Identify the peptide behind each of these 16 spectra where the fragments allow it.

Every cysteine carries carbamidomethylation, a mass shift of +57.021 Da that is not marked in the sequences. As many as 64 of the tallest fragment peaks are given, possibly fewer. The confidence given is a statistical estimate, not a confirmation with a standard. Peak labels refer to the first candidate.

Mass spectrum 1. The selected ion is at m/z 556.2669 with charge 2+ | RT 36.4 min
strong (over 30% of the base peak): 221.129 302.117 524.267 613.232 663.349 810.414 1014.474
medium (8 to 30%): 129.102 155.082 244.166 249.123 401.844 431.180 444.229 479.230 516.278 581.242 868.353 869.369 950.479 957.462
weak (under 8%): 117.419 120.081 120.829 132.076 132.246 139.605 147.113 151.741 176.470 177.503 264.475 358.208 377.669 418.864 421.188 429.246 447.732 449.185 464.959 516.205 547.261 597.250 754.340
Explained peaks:
147.113 y1 +K
244.166 y2 +P
358.208 y3 +N
429.246 y4 +A
516.278 y5 +S
663.349 y6 +F
810.414 y7 +F
479.230 y8++ +M[+15.9949]
1014.474 y9 +G
155.082 b2 +PG
302.117 b3 +M[+15.9949]
449.185 b4 +F
129.102 y1-H2O
950.479 y9-CH4SO
431.180 b4-H2O
421.188 a4
524.267 prec-CH4SO++
547.261 prec-H2O++
120.081 imm(F)
Candidates, best first:
1. PGM[+15.9949]FFSANPK: confident
Theoretical neutral mass: 1110.5168 Da | Matched intensity: 63% | Cleavages seen: 9 of 9 | Order taken from the database: none

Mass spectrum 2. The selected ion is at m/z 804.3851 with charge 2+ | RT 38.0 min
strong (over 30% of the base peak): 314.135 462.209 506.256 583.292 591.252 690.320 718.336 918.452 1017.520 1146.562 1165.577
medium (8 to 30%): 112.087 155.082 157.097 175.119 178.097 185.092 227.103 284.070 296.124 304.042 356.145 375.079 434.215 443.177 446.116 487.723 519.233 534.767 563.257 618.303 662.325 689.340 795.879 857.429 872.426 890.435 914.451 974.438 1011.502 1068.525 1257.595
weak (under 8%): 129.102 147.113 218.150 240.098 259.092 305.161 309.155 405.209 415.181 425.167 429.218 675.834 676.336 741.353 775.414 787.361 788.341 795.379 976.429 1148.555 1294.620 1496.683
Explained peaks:
175.119 y1 +R
519.233 y4 +SCP
618.303 y5 +V
689.340 y6 +A
857.429 y8 +PA
429.218 y8++
914.451 y9 +G
1011.502 y10 +P
506.256 y10++
1068.525 y11 +G
534.767 y11++
1165.577 y12 +P
583.292 y12++
1294.620 y13 +E
185.092 b2 +SP
314.135 b3 +E
443.177 b4 +E
1148.555 y12-NH3
296.124 b3-H2O
425.167 b4-H2O
157.097 a2
415.181 a4
795.379 prec-H2O++
309.155 int(PGPG)
356.145 int(PEE)
112.087 imm(R-NH3)
795.879 prec-H2O++ 13C
Candidates, best first:
1. SPEEPGPGPAAVSCPR: probable
Theoretical neutral mass: 1606.7410 Da | Matched intensity: 40% | Cleavages seen: 11 of 15 | Order taken from the database: S1-P2, P9-A10, S13-P15

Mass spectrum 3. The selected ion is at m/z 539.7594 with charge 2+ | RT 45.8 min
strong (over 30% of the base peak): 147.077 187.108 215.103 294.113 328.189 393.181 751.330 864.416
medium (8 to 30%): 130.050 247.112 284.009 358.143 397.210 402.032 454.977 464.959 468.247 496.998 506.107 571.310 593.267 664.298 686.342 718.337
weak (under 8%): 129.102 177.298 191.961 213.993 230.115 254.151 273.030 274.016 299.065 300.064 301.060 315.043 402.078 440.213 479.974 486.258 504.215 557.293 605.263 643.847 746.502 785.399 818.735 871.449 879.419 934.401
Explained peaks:
147.077 y1 +Q
294.113 y2 +M[+15.9949]
393.181 y3 +V
593.267 y5 +AE
664.298 y6 +A
751.330 y7 +S
864.416 y8 +L
215.103 b2 +DV
328.189 b3 +L
486.258 b5 +SA
557.293 b6 +A
686.342 b7 +E
785.399 b8 +V
130.050 y1-NH3
230.115 y2-CH4SO
504.215 y4-H2O
397.210 b4-H2O
468.247 b5-H2O
187.108 a2
247.112 int(VM[+15.9949])
Candidates, best first:
1. DVLSAAEVM[+15.9949]Q: confident
Theoretical neutral mass: 1077.5012 Da | Matched intensity: 71% | Cleavages seen: 8 of 9 | Order taken from the database: D1-V2

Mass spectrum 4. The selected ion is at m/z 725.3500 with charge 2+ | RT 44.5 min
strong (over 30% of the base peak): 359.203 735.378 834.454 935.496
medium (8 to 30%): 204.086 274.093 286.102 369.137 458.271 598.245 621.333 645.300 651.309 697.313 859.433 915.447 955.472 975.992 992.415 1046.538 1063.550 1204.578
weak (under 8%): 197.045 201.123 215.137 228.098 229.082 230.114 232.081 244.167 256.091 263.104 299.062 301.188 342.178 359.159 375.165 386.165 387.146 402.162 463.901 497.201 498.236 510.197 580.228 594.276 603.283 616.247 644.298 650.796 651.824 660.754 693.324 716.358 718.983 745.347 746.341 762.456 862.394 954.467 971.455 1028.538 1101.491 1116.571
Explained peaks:
359.203 y3 +PSR
458.271 y4 +V
621.333 y5 +Y
735.378 y6 +N
834.454 y7 +V
935.496 y8 +T
1063.550 y9 +Q
229.082 b2 +[+42.0106]-AD
286.102 b3 +G
387.146 b4 +T
616.247 b6 +QT
992.415 b9 +VNY
342.178 y3-NH3
1046.538 y9-NH3
1204.578 y11-NH3
369.137 b4-H2O
497.201 b5-H2O
598.245 b6-H2O
697.313 b7-H2O
716.358 prec-H2O++
201.123 int(TV)
230.114 int(TQ)
402.162 int(DGTQ)
Candidates, best first:
1. [+42.0106]-ADGTQTVNYVPSR: confident
Theoretical neutral mass: 1448.6896 Da | Matched intensity: 63% | Cleavages seen: 9 of 12 | Order taken from the database: A1-D2, P11-R13

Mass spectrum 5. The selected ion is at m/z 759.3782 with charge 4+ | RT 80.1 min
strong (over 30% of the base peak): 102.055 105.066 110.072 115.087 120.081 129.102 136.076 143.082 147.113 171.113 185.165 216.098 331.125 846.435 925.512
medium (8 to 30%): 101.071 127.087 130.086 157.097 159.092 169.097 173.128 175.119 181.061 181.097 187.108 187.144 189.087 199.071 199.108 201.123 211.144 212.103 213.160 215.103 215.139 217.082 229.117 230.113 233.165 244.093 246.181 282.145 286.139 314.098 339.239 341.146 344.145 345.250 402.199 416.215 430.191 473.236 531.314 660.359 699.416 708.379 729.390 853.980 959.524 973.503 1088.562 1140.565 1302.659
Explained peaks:
147.113 y1 +K
416.215 y4 +PGD
473.236 y5 +G
973.503 y19++
229.117 b2 +[+42.0106]-VS
129.102 y1-H2O
130.086 y1-NH3
201.123 a2
102.055 imm(E)
110.072 imm(H)
120.081 imm(F)
Candidates, best first:
1. [+42.0106]-VSEPTTVAFDVRPGGVVHSFSHNVGPGDK: possible

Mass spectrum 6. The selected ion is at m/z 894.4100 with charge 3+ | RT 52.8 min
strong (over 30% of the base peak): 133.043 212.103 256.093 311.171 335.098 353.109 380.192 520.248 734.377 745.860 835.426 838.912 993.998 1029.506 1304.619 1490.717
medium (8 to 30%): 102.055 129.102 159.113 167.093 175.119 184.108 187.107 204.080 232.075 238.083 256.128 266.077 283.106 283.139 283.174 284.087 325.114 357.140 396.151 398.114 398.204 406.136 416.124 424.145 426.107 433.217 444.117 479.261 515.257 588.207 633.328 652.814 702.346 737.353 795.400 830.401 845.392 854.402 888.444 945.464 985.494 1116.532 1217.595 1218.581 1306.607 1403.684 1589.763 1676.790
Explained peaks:
433.217 y5
1029.506 y11
515.257 y11++
1116.532 y12 +S
1217.595 y13 +T
1304.619 y14 +S
652.814 y14++
1403.684 y15 +V
702.346 y15++
1490.717 y16 +S
745.860 y16++
1589.763 y17 +V
795.400 y17++
1676.790 y18 +S
838.912 y18++
888.444 y19++ +V
945.464 y20++ +N
993.998 y21++ +P
335.098 b3 +[+43.0058]-M[+15.9949]SG
737.353 y16-NH3++
830.401 y18-NH3++
985.494 y21-NH3++
283.139 int(APN)
311.171 int(PNV)
398.204 int(PNVS)
102.055 imm(E)
133.043 imm(C(cam))
Candidates, best first:
1. [+43.0058]-M[+15.9949]SGECAPNVSVSVSTSHTTISGGGSRG: probable
Theoretical neutral mass: 2680.1817 Da | Matched intensity: 46% | Cleavages seen: 13 of 26 | Order taken from the database: M1-G3, E4-A6, H17-G22, G23-G27

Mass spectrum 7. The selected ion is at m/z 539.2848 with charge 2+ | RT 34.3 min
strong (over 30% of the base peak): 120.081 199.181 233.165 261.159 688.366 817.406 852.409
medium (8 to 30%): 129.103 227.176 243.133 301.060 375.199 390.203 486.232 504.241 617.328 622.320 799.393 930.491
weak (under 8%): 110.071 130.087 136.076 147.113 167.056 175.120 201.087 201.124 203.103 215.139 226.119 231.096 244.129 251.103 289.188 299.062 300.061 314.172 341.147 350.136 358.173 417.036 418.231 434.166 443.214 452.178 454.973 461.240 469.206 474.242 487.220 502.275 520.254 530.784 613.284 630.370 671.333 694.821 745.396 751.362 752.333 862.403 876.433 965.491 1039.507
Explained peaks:
147.113 y1 +K
375.199 y3 +NN
504.241 y4 +E
617.328 y5 +I
688.366 y6 +A
930.491 y8 +LE
261.159 b2 +FL
390.203 b3 +E
461.240 b4 +A
817.406 b7 +IEN
129.103 y1-H2O
130.087 y1-NH3
244.129 y2-NH3
358.173 y3-NH3
486.232 y4-H2O
487.220 y4-NH3
671.333 y6-NH3
799.393 b7-H2O
233.165 a2
201.087 int(EA)
215.139 int(LE-CO)
243.133 int(LE)
314.172 int(LEA)
443.214 int(EAIE)
120.081 imm(F)
Candidates, best first:
1. FLEAIENNK: confident
Theoretical neutral mass: 1076.5502 Da | Matched intensity: 64% | Cleavages seen: 8 of 8 | Order taken from the database: none

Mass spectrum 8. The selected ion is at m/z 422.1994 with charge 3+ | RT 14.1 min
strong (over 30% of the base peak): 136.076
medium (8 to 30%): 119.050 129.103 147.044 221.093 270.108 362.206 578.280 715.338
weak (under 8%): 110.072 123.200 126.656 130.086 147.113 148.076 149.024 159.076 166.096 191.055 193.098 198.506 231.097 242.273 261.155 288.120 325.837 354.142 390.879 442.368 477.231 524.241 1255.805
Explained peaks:
147.113 y1 +K
261.155 y2 +N
362.206 y3 +T
477.231 y4 +D
578.280 y5 +T
715.338 y6 +H
221.093 b2 +YG
129.103 y1-H2O
130.086 y1-NH3
193.098 a2
159.076 int(GT)
231.097 int(TE)
270.108 int(GTE-H2O)
288.120 int(GTE)
354.142 int(HTD)
110.072 imm(H)
136.076 imm(Y)
Candidates, best first:
1. YGTEVHTDTNK: confident
Theoretical neutral mass: 1263.5731 Da | Matched intensity: 81% | Cleavages seen: 7 of 10 | Order taken from the database: Y1-G2, T3-V5

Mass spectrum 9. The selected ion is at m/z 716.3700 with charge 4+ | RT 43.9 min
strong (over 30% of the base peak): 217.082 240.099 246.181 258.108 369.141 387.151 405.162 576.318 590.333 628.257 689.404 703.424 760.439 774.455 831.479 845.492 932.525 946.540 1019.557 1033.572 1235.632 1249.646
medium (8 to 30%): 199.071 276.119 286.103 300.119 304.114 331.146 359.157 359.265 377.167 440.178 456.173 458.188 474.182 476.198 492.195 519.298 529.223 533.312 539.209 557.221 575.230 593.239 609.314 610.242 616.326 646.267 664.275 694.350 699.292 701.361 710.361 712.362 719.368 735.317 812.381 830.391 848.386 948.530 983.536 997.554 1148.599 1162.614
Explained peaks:
246.181 y2 +VK
359.265 y3 +L
519.298 y4 +C
576.318 y5 +G
689.404 y6 +L
760.439 y7 +A
831.479 y8 +A
932.525 y9 +T
1019.557 y10 +S
1148.599 y11 +E
1235.632 y12 +S
712.362 y14++ +ST
609.314 y12-H2O++
258.108 int(STS-H2O)
276.119 int(STS)
286.103 int(SES-H2O)
304.114 int(SES)
331.146 int(LGC)
405.162 int(STSE)
Candidates, best first:
1. [+42.0106]-KGPSVFPLAPCSRSTSESTAALGCLVK: probable
Theoretical neutral mass: 2861.4416 Da | Matched intensity: 40% | Cleavages seen: 12 of 26 | Order taken from the database: K1-R13, S14-T15, V26-K27

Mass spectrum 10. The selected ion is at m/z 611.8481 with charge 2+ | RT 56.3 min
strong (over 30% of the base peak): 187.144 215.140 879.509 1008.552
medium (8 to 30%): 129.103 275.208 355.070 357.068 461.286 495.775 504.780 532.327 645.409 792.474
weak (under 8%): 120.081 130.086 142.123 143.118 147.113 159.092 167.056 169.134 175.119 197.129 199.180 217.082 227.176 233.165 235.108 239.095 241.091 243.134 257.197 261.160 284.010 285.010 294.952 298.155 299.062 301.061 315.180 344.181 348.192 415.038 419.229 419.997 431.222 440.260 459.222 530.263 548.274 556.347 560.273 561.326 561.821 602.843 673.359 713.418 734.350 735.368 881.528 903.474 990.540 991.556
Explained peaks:
147.113 y1 +K
275.208 y2 +K
461.286 y3 +W
532.327 y4 +A
645.409 y5 +L
792.474 y6 +F
879.509 y7 +S
440.260 y7++
1008.552 y8 +E
504.780 y8++
561.326 y9++ +L
215.140 b2 +TL
344.181 b3 +E
129.103 y1-H2O
130.086 y1-NH3
257.197 y2-H2O
990.540 y8-H2O
495.775 y8-H2O++
197.129 b2-H2O
560.273 b5-H2O
673.359 b6-H2O
187.144 a2
602.843 prec-H2O++
217.082 int(ES)
233.165 int(FL-CO)
235.108 int(SF)
243.134 int(LE)
261.160 int(FL)
315.180 int(WK)
348.192 int(SFL)
419.229 int(SFLA)
120.081 imm(F)
159.092 imm(W)
Candidates, best first:
1. TLESFLAWKK: confident
Theoretical neutral mass: 1221.6758 Da | Matched intensity: 78% | Cleavages seen: 9 of 9 | Order taken from the database: none

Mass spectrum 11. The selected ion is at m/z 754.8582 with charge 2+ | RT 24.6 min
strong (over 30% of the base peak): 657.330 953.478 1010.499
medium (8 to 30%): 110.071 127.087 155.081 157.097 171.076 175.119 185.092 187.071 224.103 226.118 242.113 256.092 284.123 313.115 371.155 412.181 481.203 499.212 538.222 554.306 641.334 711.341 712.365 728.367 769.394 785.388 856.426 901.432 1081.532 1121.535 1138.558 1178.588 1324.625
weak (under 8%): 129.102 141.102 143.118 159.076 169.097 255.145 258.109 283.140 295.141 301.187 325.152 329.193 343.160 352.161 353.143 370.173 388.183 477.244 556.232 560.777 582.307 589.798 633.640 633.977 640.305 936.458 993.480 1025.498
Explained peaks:
175.119 y1 +R
329.193 y3 +GP
554.306 y6 +GPA
641.334 y7 +S
769.394 y9 +GA
856.426 y10 +S
953.478 y11 +P
477.244 y11++
1010.499 y12 +G
1138.558 y13 +Q
1324.625 y15 +GE
711.341 y16++ +P
185.092 b2 +SP
242.113 b3 +G
371.155 b4 +E
499.212 b5 +Q
556.232 b6 +G
255.145 y2-NH3
936.458 y11-NH3
993.480 y12-NH3
1121.535 y13-NH3
560.777 y13-H2O++
224.103 b3-H2O
353.143 b4-H2O
481.203 b5-H2O
538.222 b6-H2O
157.097 a2
343.160 a4
127.087 int(PG-CO)
141.102 int(PA-CO)
155.081 int(PG)
159.076 int(AS)
169.097 int(PA)
187.071 int(GE)
226.118 int(GPA)
258.109 int(EQ)
283.140 int(QGP)
284.123 int(PGE)
370.173 int(QGPS)
412.181 int(PGEQ)
Candidates, best first:
1. SPGEQGPSGASGPAGPR: confident
Theoretical neutral mass: 1507.7015 Da | Matched intensity: 71% | Cleavages seen: 12 of 16 | Order taken from the database: G9-A10, G12-A14, G15-P16

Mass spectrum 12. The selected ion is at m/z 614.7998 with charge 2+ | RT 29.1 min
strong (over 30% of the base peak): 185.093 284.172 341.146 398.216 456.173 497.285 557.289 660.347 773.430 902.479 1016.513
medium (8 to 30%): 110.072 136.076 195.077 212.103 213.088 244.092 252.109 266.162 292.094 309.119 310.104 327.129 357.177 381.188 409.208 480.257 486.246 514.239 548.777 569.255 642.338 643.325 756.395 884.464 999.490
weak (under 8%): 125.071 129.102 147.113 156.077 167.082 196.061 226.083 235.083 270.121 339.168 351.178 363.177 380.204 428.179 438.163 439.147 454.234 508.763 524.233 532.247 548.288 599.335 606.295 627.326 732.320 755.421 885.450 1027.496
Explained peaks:
147.113 y1 +K
284.172 y2 +H
398.216 y3 +N
497.285 y4 +V
660.347 y5 +Y
773.430 y6 +L
902.479 y7 +E
1016.513 y8 +N
508.763 y8++
557.289 y9++ +P
213.088 b2 +DP
327.129 b3 +N
456.173 b4 +E
569.255 b5 +L
732.320 b6 +Y
129.102 y1-H2O
266.162 y2-H2O
380.204 y3-H2O
381.188 y3-NH3
480.257 y4-NH3
643.325 y5-NH3
756.395 y6-NH3
884.464 y7-H2O
885.450 y7-NH3
999.490 y8-NH3
548.288 y9-H2O++
548.777 y9-NH3++
195.077 b2-H2O
309.119 b3-H2O
310.104 b3-NH3
438.163 b4-H2O
439.147 b4-NH3
185.093 a2
428.179 a4
606.295 prec-NH3++
212.103 int(PN)
226.083 int(NE-H2O)
244.092 int(NE)
252.109 int(NH)
339.168 int(NEL-H2O)
341.146 int(PNE)
351.178 int(VNH)
357.177 int(NEL)
514.239 int(YVNH)
110.072 imm(H)
136.076 imm(Y)
Candidates, best first:
1. DPNELYVNHK: confident
Theoretical neutral mass: 1227.5884 Da | Matched intensity: 88% | Cleavages seen: 9 of 9 | Order taken from the database: none

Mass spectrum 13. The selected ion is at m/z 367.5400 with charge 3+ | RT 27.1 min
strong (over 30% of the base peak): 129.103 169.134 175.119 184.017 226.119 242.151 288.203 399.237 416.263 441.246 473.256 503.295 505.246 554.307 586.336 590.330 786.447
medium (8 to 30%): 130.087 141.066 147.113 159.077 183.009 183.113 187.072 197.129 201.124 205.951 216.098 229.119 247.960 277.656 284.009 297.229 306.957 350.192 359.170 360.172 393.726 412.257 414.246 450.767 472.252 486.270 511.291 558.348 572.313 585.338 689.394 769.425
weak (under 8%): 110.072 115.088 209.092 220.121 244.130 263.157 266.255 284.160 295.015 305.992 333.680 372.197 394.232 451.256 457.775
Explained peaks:
175.119 y1 +R
288.203 y2 +L
416.263 y3 +Q
503.295 y4 +S
590.330 y5 +S
689.394 y6 +V
786.447 y7 +P
393.726 y7++
457.775 y8++ +K
187.072 b2 +AD
511.291 b5 +KPV
399.237 y3-NH3
486.270 y4-NH3
572.313 y5-H2O
769.425 y7-NH3
159.077 a2
284.160 int(PVS)
412.257 int(KPVS)
Candidates, best first:
1. ADKPVSSQLR: confident
Theoretical neutral mass: 1099.5986 Da | Matched intensity: 38% | Cleavages seen: 8 of 9 | Order taken from the database: A1-D2

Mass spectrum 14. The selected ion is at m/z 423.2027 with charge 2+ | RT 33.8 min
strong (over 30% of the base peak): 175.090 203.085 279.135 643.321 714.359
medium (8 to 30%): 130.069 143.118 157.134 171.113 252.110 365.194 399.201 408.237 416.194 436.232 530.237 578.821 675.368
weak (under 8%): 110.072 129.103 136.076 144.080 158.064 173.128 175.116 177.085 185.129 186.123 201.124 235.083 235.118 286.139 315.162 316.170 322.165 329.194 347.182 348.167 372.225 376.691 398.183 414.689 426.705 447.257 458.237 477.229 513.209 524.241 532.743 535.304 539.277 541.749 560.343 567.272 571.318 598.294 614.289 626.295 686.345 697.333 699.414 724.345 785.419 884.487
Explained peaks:
279.135 y2 +PY
416.194 y3 +H
530.237 y4 +N
643.321 y5 +L
322.165 y5++
714.359 y6 +A
203.085 b2 +MA
316.170 b3 +L
567.272 b5 +NH
398.183 y3-H2O
513.209 y4-NH3
626.295 y5-NH3
697.333 y6-NH3
175.090 a2
539.277 a5
414.689 prec-NH3++
157.134 int(AL-CO)
185.129 int(AL)
235.118 int(HP)
252.110 int(NH)
365.194 int(LNH)
436.232 int(ALNH)
110.072 imm(H)
136.076 imm(Y)
Candidates, best first:
1. MALNHPY: confident
Theoretical neutral mass: 844.3902 Da | Matched intensity: 68% | Cleavages seen: 5 of 6 | Order taken from the database: P6-Y7

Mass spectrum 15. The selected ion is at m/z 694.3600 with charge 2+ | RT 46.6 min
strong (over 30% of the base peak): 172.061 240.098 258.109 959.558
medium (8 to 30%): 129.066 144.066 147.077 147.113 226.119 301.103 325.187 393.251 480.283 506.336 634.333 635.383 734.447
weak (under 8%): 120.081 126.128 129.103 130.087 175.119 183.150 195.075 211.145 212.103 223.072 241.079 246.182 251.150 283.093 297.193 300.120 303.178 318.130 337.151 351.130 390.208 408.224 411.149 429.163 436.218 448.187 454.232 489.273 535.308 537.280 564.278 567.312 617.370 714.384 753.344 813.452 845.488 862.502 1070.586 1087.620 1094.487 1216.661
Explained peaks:
147.113 y1 +K
246.182 y2 +V
393.251 y3 +F
506.336 y4 +L
635.383 y5 +E
734.447 y6 +V
862.502 y7 +Q
959.558 y8 +P
480.283 y8++
1087.620 y9 +Q
1216.661 y10 +E
172.061 b1 +[+42.0106]-E
301.103 b2 +E
429.163 b3 +Q
753.344 b6 +PQV
129.103 y1-H2O
130.087 y1-NH3
617.370 y5-H2O
1070.586 y9-NH3
535.308 y9-H2O++
283.093 b2-H2O
411.149 b3-H2O
144.066 a1
226.119 int(QP)
240.098 int(EQ-H2O)
258.109 int(EQ)
325.187 int(PQV)
454.232 int(PQVE)
489.273 int(VELF)
567.312 int(PQVEL)
714.384 int(PQVELF)
120.081 imm(F)
Candidates, best first:
1. [+42.0106]-EEQPQVELFVK: confident
Theoretical neutral mass: 1386.7031 Da | Matched intensity: 78% | Cleavages seen: 10 of 10 | Order taken from the database: none

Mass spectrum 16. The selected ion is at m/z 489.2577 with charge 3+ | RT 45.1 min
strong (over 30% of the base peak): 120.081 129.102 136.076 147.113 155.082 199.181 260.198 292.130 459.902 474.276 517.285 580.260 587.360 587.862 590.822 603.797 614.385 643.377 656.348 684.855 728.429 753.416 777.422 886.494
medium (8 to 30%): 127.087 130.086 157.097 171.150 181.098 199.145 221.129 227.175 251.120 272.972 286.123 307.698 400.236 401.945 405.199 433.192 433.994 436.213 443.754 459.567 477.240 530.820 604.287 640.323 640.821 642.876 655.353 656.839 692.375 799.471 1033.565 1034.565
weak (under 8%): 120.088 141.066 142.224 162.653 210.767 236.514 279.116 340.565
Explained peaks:
147.113 y1 +K
260.198 y2 +L
614.385 y5 +PKE
307.698 y5++
728.429 y6 +N
799.471 y7 +A
400.236 y7++
886.494 y8 +S
443.754 y8++
1033.565 y9 +F
517.285 y9++
590.822 y10++ +F
656.348 y11++ +M
684.855 y12++ +G
155.082 b2 +PG
286.123 b3 +M
433.192 b4 +F
580.260 b5 +F
129.102 y1-H2O
130.086 y1-NH3
127.087 a2
405.199 a4
251.120 int(MF-CO)
279.116 int(MF)
120.081 imm(F)
1034.565 y9 13C
Candidates, best first:
1. PGMFFSANPKELK: confident
Theoretical neutral mass: 1464.7435 Da | Matched intensity: 52% | Cleavages seen: 10 of 12 | Order taken from the database: P9-E11

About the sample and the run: The sample was prepared from Homo sapiens. Fragmentation: HCD.